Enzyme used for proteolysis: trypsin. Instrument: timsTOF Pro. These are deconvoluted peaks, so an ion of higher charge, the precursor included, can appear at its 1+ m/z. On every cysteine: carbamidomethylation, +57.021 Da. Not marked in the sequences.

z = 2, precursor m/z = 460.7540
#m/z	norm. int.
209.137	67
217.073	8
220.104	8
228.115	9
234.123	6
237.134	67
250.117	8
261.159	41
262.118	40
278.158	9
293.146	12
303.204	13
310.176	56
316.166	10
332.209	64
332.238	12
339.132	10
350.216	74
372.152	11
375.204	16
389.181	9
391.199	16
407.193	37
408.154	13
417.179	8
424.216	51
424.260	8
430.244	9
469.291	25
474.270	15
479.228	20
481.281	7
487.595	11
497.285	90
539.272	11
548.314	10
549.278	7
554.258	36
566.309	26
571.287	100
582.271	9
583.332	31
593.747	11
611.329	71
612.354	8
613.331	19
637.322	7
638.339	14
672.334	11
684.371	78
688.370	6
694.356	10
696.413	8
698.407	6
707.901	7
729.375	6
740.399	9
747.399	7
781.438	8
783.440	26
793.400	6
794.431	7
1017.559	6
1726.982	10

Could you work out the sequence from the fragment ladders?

The neutral mass is 919.493 Da for the 2+ precursor at m/z 460.7540.

y ladder from the C-terminus, baseline water + proton = 19.018:
y2 310.176: +291.158 = maybe K + Y; order not shown
y3 424.216: +114.040 = N
y4 571.287: +147.071 = F
y5 684.371: +113.084 = L/I
y6 783.440: +99.069 = V
How far from the last y ion to MH+? 137.06 = H

The b ions, taken from the N-terminus, build up from a proton (1.007):
b2 237.134: +236.127 = maybe H + V; order not shown
b3 350.216: +113.082 = L/I
b4 497.285: +147.069 = F
b5 611.329: +114.044 = N
From the last b ion to the whole peptide (MH+ - H2O): 291.16 = maybe K + Y; order not shown

Reading, N- to C-terminus: HVLFN[291.158] (unresolved stretches are given as masses). I and L are not distinguished.

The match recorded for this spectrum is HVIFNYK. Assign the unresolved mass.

Gap 291.158 -> YK (291.158)
The peptide's calculated mass is 919.492 Da.

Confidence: near certain, 99%
Fragment assignments: 209.137 [a2]; 234.123 [FN-CO internal]; 237.134 [b2]; 261.159 [IF internal]; 262.118 [FN internal]; 293.146 [y2-NH3]; 310.176 [y2]; 332.209 [b3-H2O]; 350.216 [b3]; 375.204 [IFN internal]; 407.193 [y3-NH3]; 424.216 [y3]; 469.291 [a4]; 474.270 [VIFN internal]; 497.285 [b4]; 554.258 [y4-NH3]; 571.287 [y4]; 583.332 [a5]; 611.329 [b5]; 684.371 [y5]; 783.440 [y6]